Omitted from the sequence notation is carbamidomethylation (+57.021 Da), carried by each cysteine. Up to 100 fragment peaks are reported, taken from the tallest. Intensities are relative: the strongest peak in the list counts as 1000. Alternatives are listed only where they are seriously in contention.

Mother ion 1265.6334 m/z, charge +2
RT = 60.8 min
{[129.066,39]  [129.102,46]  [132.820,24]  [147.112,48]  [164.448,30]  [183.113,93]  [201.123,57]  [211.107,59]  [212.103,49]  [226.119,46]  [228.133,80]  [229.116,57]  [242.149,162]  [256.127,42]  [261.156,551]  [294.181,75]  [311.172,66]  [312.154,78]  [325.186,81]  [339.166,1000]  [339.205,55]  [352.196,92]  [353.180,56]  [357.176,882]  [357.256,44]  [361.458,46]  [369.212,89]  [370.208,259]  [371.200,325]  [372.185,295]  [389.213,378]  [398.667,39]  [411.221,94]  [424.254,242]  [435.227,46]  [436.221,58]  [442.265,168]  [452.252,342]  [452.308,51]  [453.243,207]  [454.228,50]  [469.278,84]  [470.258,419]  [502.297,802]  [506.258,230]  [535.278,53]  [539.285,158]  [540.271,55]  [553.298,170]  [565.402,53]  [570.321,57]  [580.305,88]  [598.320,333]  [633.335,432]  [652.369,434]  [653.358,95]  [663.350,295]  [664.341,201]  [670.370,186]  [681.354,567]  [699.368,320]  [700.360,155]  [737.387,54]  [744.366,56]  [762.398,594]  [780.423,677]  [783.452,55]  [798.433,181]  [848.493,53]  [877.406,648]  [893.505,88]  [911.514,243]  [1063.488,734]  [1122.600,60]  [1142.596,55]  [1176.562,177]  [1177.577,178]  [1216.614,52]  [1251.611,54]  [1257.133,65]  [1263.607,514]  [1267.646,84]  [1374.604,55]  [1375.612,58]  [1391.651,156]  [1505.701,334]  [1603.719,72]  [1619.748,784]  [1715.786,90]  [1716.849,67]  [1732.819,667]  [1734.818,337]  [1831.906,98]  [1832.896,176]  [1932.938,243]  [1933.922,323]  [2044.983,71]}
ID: EVQLQTVINNQSLWDEMLQNK - secure
Modifications: none | Formula: C109H176N30O37S | Theoretical neutral mass: 2529.2533 Da | Backbone bonds with an ion: 18 of 20 | Protein: Thioredoxin domain-containing protein 3 (NME8, Q8N427) | Position in protein: 7-27 | Order taken from the database: E1-V2, D15-E16
What each peak is: 147.11 (y1+) | 261.16 (y2+) | 389.21 (y3+) | 502.30 (y4+) | 633.34 (y5+) | 877.41 (y7+) | 1063.49 (y8+) | 1176.56 (y9+) | 1263.61 (y10+) | 1391.65 (y11+) | 1505.70 (y12+) | 1619.75 (y13+) | 1732.82 (y14+) | 1831.91 (y15+) | 1932.94 (y16+) | 229.12 (b2+) | 357.18 (b3+) | 470.26 (b4+) | 598.32 (b5+) | 699.37 (b6+) | 798.43 (b7+) | 911.51 (b8+) | 1267.65 (b11+) | 129.10 (y1-H2O+) | 371.20 (y3-H2O+) | 372.19 (y3-NH3+) | 744.37 (y6-H2O+) | 1715.79 (y14-NH3+) | 211.11 (b2-H2O+) | 339.17 (b3-H2O+) | 452.25 (b4-H2O+) | 453.24 (b4-NH3+) | 580.31 (b5-H2O+) | 681.35 (b6-H2O+) | 780.42 (b7-H2O+) | 893.51 (b8-H2O+) | 201.12 (a2+) | 442.27 (a4+) | 570.32 (a5+) | 1257.13 (p-NH3++) | 228.13 (int VQ) | 242.15 (int QL) | 370.21 (int QLQ) | 469.28 (int VQLQ) | 1832.90 (y15+ isotope)

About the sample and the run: The biological source of the sample is Homo sapiens. The enzyme used for digestion was trypsin. The fragments were produced by HCD.